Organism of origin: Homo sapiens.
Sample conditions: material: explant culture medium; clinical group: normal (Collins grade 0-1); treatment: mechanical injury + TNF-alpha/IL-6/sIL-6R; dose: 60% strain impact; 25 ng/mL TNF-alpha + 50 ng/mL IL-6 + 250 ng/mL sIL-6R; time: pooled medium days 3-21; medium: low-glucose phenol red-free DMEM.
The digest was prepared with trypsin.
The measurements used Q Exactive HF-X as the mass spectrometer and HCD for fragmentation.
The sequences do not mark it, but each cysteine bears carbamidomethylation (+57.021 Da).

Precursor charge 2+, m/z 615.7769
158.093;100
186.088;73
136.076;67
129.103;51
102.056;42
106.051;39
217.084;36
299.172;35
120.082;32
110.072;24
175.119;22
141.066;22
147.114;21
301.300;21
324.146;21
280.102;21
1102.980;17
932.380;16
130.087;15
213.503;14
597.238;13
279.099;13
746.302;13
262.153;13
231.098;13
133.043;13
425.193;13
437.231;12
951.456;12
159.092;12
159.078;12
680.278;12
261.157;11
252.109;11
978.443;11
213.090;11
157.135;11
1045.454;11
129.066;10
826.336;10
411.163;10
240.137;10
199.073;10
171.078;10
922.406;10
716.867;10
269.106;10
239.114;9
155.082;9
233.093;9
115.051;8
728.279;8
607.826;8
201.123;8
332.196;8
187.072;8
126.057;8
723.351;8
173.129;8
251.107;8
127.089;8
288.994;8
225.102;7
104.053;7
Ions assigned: 106.051 y(1) +S, 746.302 y(7), 932.380 y(8) +W, 1045.454 y(9) +L, 186.088 b(2) +NA, 299.172 b(3) +L, 723.351 b(6) +WHT, 217.084 y(2)-H2O, 728.279 y(7)-H2O, 978.443 b(9)-H2O, 158.093 a(2), 411.163 internal HTGD, 425.193 internal WHT, 437.231 internal LWH, 102.056 E immonium, 110.072 H immonium, 159.092 W immonium
Proposed sequence: NALWHTGDTES
ID confidence: very high, 99%
Modified residues: none
Elemental formula: C52H75N15O20
Theoretical neutral mass: 1229.5313 Da
Mass error: +6.5 ppm
Explained intensity: 41%
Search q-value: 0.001
Protein: Cartilage oligomeric matrix protein (COMP, P49747)
Protein positions: 652-662
Taxon: Homo sapiens
Observed mass: 1229.539 Da
Specificity: one end was not made by the enzyme
Order taken from the database: N1-A2, H5-T6, G7-E10